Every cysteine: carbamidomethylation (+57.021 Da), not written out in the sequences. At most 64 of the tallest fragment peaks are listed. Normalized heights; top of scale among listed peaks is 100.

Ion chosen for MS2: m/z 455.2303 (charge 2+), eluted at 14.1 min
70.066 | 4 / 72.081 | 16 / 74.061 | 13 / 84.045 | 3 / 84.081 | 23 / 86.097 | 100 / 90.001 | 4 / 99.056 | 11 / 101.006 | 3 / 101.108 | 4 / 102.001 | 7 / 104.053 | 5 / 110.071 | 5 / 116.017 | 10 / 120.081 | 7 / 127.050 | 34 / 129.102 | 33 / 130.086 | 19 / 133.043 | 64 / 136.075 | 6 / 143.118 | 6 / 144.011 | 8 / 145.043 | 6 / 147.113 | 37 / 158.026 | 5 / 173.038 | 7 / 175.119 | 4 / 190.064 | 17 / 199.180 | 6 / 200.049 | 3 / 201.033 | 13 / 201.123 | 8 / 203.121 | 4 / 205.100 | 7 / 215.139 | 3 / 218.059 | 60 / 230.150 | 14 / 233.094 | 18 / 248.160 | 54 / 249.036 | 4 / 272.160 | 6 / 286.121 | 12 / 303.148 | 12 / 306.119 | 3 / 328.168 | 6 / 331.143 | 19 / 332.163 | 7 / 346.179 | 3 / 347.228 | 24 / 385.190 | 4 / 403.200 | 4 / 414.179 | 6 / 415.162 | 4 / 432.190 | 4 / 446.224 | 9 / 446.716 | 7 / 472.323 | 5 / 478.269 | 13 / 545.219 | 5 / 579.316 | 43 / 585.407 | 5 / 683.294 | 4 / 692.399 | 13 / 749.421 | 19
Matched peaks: imm. V at 72.081 | imm. T at 74.061 | imm. K-NH3 at 84.081 | imm. L/I at 86.097 | imm. K at 101.108 | imm. M at 104.053 | y1-H2O at 129.102 | y1-NH3 at 130.086 | a1 at 133.043 | y1 at 147.113 | a2 at 190.064 | b2-H2O at 200.049 | internal VT at 201.123 | internal TM-CO at 205.100 | internal IT at 215.139 | b2 at 218.059 | y2-H2O at 230.150 | internal TM at 233.094 | y2 at 248.160 | internal GIT at 272.160 | a3 at 303.148 | internal ITM-H2O at 328.168 | b3 at 331.143 | internal TMV at 332.163 | internal ITM at 346.179 | y3 at 347.228 | internal GITM at 403.200 | b4-H2O at 414.179 | b4 at 432.190 | parent-H2O²⁺ at 446.224 | parent-NH3²⁺ at 446.716 | y4 at 478.269 | b5-H2O at 545.219 | y5 at 579.316 | y6 at 692.399 | y7 at 749.421
Sequence: CGITMVTK - 0.99
PTMs: only the fixed ones
Chemical formula: C37H68N10O12S2
Calculated mass: 908.4460 Da
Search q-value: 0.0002
Stretches of unproven order: none

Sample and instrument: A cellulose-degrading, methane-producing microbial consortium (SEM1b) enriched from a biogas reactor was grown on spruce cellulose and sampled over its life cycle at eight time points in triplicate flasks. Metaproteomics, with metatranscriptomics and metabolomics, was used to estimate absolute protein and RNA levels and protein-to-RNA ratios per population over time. Recorded for this sample: organism: SEM1b microbial consortium (Ruminiclostridium thermocellum, Coprothermobacter proteolyticus, Methanothermobacter thermautotrophicus and others); material: cells from culture; medium: spruce cellulose medium; time: 13 h. The protease used was trypsin. These are HCD spectra acquired on Q Exactive.